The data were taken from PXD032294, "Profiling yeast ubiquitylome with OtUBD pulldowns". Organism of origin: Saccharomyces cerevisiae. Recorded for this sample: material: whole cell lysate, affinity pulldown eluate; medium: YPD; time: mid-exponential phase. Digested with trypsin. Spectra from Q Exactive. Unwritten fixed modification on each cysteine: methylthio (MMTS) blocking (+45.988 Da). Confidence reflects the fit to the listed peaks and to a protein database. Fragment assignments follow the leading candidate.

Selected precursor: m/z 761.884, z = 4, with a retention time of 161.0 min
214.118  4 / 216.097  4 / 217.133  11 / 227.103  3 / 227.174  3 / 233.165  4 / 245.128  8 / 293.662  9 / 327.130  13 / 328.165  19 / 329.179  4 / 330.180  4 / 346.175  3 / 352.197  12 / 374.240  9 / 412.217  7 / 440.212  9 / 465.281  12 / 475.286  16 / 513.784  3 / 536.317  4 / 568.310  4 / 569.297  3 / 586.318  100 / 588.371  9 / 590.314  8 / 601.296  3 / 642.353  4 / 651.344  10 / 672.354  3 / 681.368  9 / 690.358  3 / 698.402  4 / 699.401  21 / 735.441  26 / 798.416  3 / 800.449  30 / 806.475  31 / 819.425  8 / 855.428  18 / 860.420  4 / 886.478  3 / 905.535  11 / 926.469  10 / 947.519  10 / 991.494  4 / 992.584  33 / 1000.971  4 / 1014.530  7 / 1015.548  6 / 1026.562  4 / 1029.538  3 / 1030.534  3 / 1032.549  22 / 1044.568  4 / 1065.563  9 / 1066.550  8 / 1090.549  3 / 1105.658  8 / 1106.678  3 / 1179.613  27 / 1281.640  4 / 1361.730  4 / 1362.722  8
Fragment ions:
374.240 → y3 +NLK
586.318 → y5 +PD
293.662 → y5++
699.401 → y6 +I
800.449 → y7 +T
947.519 → y8 +F
1044.568 → y9 +P
352.197 → b3 +ITH
465.281 → b4 +L
536.317 → b5 +A
651.344 → b6 +D
798.416 → b7 +F
855.428 → b8 +G
1065.563 → b10 +PL
1281.640 → b12 +TD
819.425 → b15++ +KLD
926.469 → b17++ +VD
1000.971 → b18++ +C
568.310 → y5-H2O
569.297 → y5-NH3
1026.562 → y9-H2O
513.784 → y9-H2O++
217.133 → int. PF-CO
245.128 → int. PF
327.130 → int. PDN
328.165 → int. PFT-H2O
346.175 → int. PFT
440.212 → int. IPDN
Peptide matches:
1) ITHLADFGPLTDKLDVDCPFTIPDNLK, 99%
Monoisotopic mass: 3043.5035 Da; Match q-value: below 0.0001; Protein's organism: Saccharomyces cerevisiae; Order taken from the database: I1-H3, P9-L10, T11-D12, K13-D15, V16-D17, P23-D24, N25-K27